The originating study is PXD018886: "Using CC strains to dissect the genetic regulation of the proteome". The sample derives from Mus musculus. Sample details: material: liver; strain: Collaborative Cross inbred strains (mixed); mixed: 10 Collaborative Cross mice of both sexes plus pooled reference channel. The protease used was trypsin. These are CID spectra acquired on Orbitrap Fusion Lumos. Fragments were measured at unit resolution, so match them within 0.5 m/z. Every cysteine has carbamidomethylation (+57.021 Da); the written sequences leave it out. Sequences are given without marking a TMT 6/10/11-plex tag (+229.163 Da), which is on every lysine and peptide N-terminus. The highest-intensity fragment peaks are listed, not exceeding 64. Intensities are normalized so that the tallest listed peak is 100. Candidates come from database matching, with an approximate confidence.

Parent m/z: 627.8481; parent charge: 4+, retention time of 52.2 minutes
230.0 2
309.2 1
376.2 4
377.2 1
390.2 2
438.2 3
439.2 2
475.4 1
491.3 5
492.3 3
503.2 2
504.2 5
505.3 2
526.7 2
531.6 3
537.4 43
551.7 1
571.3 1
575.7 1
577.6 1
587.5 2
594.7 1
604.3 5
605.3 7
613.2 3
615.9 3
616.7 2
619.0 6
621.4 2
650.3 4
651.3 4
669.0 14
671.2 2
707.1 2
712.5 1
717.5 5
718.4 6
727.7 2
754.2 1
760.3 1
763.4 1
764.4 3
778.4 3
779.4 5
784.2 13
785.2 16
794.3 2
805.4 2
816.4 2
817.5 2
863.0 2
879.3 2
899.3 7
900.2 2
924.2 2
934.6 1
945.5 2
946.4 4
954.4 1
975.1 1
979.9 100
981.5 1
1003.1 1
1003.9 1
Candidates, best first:
* CIPALDSLKPANEDQK and a sodium ion in place of a proton (+21.982 Da), position not fixed by the fragments: 85%
Source protein: 60 kDa heat shock protein, mitochondrial (Hspd1, P63038)
Position in protein: 447-462
Protein's organism: Mus musculus
Neutral mass: 2507.363 Da
Annotated peaks:
y10(3+): 537.4
y14(3+) or b14(3+): 669.0
b5: 784.2
b6: 899.3
y2: 504.2
y1: 376.2
b2: 503.2
y10(2+): 805.4
b1: 390.2
y11(2+): 863.0
y7(2+): 526.7
y2+i: 505.3
b6+i: 900.2
y1+i: 377.2